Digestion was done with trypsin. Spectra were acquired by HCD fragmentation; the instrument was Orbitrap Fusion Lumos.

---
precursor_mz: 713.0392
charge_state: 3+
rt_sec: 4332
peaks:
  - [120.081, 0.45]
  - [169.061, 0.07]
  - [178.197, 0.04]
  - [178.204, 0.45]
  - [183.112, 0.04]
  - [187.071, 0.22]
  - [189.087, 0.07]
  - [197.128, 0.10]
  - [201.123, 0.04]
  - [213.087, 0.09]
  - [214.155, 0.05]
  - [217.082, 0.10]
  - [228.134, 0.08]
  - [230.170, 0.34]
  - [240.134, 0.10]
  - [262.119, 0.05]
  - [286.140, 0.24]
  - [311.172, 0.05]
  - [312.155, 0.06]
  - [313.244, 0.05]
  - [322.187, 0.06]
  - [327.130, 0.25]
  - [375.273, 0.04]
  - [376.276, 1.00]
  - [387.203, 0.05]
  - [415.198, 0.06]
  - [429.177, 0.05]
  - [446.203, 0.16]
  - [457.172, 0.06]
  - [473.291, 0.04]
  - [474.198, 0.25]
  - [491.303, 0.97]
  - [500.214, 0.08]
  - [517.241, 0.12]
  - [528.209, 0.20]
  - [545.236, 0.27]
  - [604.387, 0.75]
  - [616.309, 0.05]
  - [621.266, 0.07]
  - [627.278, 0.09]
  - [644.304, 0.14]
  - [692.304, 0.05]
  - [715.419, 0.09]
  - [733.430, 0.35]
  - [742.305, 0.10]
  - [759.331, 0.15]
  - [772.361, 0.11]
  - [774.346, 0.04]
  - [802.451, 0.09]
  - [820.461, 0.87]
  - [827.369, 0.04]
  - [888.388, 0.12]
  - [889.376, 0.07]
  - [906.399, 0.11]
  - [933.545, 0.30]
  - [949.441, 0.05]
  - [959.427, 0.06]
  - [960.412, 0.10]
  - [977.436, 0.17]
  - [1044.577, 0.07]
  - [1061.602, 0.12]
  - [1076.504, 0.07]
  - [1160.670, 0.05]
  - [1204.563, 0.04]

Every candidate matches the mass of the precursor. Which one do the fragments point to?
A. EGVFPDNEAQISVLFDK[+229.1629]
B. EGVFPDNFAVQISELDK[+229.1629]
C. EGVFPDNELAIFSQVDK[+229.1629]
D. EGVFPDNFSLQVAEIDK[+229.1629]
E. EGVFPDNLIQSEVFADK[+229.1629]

Answer B: EGVFPDNFAVQISELDK[+229.1629]. Matching the b and y ions to the spectrum gives 7 for A, 15 for B, 6 for C, 8 for D and 5 for E.

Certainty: almost certain
Peaks accounted for: 376.276 y1; 491.303 y2; 820.461 y5; 604.387 y3; 120.081 imm(F); 733.430 y4; 230.170 intact tag; 933.545 y6; 545.236 internal PDNFA; 474.198 internal FPDN; 327.130 internal PDN; 286.140 b3; 187.071 b2; 977.436 b9; 759.331 b7; 644.304 internal PDNFAV; 888.388 b8-H2O; 1061.602 y7; 906.399 b8; 742.305 b7-NH3; 217.082 internal SE; 960.412 b9-NH3; 802.451 y5-H2O; 213.087 internal PD; 715.419 y4-H2O; 627.278 b6-H2O; 228.134 internal VQ; 1076.504 b10; 169.061 b2-H2O; 889.376 b8-NH3; 189.087 internal SE-CO; 1044.577 y7-NH3; 415.198 b4-H2O; 959.427 b9-H2O; 949.441 a9; 1160.670 y8; 262.119 internal NF; 473.291 y2-H2O; 1204.563 b11; 183.112 internal IS-H2O; 201.123 internal IS